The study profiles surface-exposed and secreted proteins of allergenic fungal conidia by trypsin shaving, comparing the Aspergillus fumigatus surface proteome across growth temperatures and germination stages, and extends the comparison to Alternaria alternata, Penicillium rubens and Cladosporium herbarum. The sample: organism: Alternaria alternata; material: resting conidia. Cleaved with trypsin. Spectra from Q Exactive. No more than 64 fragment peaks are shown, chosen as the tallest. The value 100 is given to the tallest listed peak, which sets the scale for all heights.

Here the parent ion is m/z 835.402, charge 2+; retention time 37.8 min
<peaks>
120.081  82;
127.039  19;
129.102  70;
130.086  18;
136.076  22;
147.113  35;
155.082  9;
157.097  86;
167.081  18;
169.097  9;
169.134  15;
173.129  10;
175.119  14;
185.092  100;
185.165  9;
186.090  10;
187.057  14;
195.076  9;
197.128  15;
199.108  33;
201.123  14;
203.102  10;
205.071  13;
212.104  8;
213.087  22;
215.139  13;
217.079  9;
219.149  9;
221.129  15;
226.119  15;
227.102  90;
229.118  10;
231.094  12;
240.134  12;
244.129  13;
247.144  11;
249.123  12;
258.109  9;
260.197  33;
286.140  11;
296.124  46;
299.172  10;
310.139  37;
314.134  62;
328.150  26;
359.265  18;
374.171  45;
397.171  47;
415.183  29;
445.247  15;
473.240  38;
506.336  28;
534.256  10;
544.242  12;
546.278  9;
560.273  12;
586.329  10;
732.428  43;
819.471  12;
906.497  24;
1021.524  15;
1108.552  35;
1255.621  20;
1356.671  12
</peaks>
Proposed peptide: SPETFSDSSPEFVIK (almost certain, 99%)
Modifications: none
Chemical formula: C75H112N16O27
Calculated mass: 1668.7883 Da
Bonds covered: 11 of 14
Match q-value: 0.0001
Neutral mass: 1668.789 Da
Peptide ends: one end was not made by the enzyme
Peak annotations: 185.092 [b2] | 227.102 [PE internal] | 157.097 [a2] | 120.081 [immonium F] | 129.102 [y1-H2O] | 314.134 [b3] | 397.171 [b4-H2O] | 296.124 [b3-H2O] | 374.171 [PEF internal] | 732.428 [y6] | 473.240 [PEFV internal] | 310.139 [PET-H2O internal] | 147.113 [y1] | 1108.552 [y10] | 260.197 [y2] | 199.108 [PE-CO internal] | 415.183 [b4] | 506.336 [y4] | 328.150 [PET internal] | 906.497 [y8] | 1255.621 [y11] | 167.081 [b2-H2O] | 359.265 [y3] | 130.086 [y1-NH3] | 1021.524 [y9] | 221.129 [TF-CO internal] | 544.242 [b5-H2O] | 1356.671 [y12] | 249.123 [TF internal] | 247.144 [FV internal] | 286.140 [a3] | 219.149 [FV-CO internal]